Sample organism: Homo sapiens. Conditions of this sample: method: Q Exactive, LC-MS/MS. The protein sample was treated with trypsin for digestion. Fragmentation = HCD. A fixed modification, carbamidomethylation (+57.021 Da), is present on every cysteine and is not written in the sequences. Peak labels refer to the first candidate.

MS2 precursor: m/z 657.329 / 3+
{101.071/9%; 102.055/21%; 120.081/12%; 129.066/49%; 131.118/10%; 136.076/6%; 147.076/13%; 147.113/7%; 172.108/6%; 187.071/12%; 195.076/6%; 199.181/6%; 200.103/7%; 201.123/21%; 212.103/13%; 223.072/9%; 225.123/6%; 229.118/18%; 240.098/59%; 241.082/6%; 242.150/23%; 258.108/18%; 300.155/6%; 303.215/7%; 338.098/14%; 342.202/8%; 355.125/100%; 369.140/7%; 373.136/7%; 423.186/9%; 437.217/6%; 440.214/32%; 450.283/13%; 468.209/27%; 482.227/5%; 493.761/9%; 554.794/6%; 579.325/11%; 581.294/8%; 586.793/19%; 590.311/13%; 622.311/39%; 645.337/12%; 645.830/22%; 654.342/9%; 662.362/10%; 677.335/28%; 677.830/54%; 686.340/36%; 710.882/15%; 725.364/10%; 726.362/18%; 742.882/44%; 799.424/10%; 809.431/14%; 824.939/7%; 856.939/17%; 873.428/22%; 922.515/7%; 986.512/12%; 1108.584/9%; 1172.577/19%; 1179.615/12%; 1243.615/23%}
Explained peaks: 147.11 y(1) +K; 303.22 y(2) +R; 450.28 y(3) +F; 579.33 y(4) +E; 726.36 y(5) +M[Oxidation]; 873.43 y(6) +F; 437.22 y(6)^2; 986.51 y(7) +L; 493.76 y(7)^2; 1172.58 y(9) +GE; 586.79 y(9)^2; 1243.62 y(10) +A; 622.31 y(10)^2; 686.34 y(11)^2 +Q; 742.88 y(12)^2 +L; 799.42 y(13)^2 +L; 856.94 y(14)^2 +D; 258.11 b(2) +EQ; 373.14 b(3) +D; 662.36 y(5)-64; 809.43 y(6)-64; 922.52 y(7)-64; 1108.58 y(9)-64; 554.79 y(9)-64^2; 1179.62 y(10)-64; 590.31 y(10)-64^2; 654.34 y(11)-64^2; 677.34 y(11)-18^2; 677.83 y(11)-17^2; 710.88 y(12)-64^2; 824.94 y(14)-64^2; 240.10 b(2)-18; 241.08 b(2)-17; 355.13 b(3)-18; 468.21 b(4)-18; 581.29 b(5)-18; 102.06 a(1); 129.07 int(AG); 172.11 int(QA-28); 187.07 int(GE); 200.10 int(QA); 201.12 int(DL-28); 229.12 int(DL); 242.15 int(LQ); 300.16 int(GEL); 342.20 int(DLL); 101.07 Q immonium; 120.08 F immonium
Peptide: EQDLLQAGELFM[Oxidation]EFRK
Match confidence: confident, 99%
Other candidates: none
Elemental formula: C87H136N22O28S
Calculated monoisotopic mass: 1968.9615 Da
Bonds covered: 13 of 15
Species: Homo sapiens